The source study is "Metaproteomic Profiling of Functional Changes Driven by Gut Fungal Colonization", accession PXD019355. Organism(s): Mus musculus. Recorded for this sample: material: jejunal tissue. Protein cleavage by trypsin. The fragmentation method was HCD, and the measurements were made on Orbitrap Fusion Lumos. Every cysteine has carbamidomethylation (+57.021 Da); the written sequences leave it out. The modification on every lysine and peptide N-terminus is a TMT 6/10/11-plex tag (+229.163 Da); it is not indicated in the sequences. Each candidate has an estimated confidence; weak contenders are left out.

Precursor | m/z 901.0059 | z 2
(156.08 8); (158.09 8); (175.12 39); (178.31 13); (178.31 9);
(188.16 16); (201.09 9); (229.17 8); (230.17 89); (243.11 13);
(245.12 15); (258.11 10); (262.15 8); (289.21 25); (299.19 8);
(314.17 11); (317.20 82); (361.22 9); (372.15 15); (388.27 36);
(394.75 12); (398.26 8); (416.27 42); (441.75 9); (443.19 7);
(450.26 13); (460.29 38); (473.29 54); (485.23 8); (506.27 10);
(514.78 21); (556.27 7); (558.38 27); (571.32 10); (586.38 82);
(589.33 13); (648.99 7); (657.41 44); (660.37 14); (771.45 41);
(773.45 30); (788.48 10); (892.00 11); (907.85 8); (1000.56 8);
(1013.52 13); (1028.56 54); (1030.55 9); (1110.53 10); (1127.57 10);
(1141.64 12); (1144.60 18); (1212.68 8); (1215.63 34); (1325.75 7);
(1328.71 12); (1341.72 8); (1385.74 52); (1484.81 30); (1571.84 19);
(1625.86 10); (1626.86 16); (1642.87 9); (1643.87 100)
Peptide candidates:
1. SVGLANQELAEVVSR (secure)
Molecular formula: C74[13C]4H134N21[15N]O26; Theoretical neutral mass: 1799.9944 Da; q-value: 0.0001; Protein match: Arginase-2, mitochondrial (Arg2, O08691); Location: 91-105; Organism: Mus musculus; Neutral mass: 1799.997 Da
Assignments:
(156.08 8) (none); (158.09 8) (y1-NH3); (175.12 39) (y1); (178.31 13) (none); (178.31 9) (none);
(188.16 16) (none); (201.09 9) (internal AE); (229.17 8) (none); (230.17 89) (intact tag); (243.11 13) (internal NQ);
(245.12 15) (y2-NH3); (258.11 10) (internal QE); (262.15 8) (y2); (289.21 25) (a1); (299.19 8) (none);
(314.17 11) (internal ELA); (317.20 82) (b1); (361.22 9) (y3); (372.15 15) (internal NQE); (388.27 36) (a2);
(394.75 12) (none); (398.26 8) (b2-H2O); (416.27 42) (b2); (441.75 9) (none); (443.19 7) (internal ANQE);
(450.26 13) (none); (460.29 38) (y4); (473.29 54) (b3); (485.23 8) (internal NQEL); (506.27 10) (none);
(514.78 21) (none); (556.27 7) (none); (558.38 27) (a4); (571.32 10) (y5-H2O); (586.38 82) (b4);
(589.33 13) (y5); (648.99 7) (none); (657.41 44) (b5); (660.37 14) (y6); (771.45 41) (b6);
(773.45 30) (y7); (788.48 10) (none); (892.00 11) (p-H2O++); (907.85 8) (none); (1000.56 8) (a8);
(1013.52 13) (y9-NH3); (1028.56 54) (b8); (1030.55 9) (y9); (1110.53 10) (none); (1127.57 10) (y10-NH3);
(1141.64 12) (b9); (1144.60 18) (y10); (1212.68 8) (b10); (1215.63 34) (y11); (1325.75 7) (none);
(1328.71 12) (y12); (1341.72 8) (b11); (1385.74 52) (y13); (1484.81 30) (y14); (1571.84 19) (none);
(1625.86 10) (none); (1626.86 16) (none); (1642.87 9) (none); (1643.87 100) (none)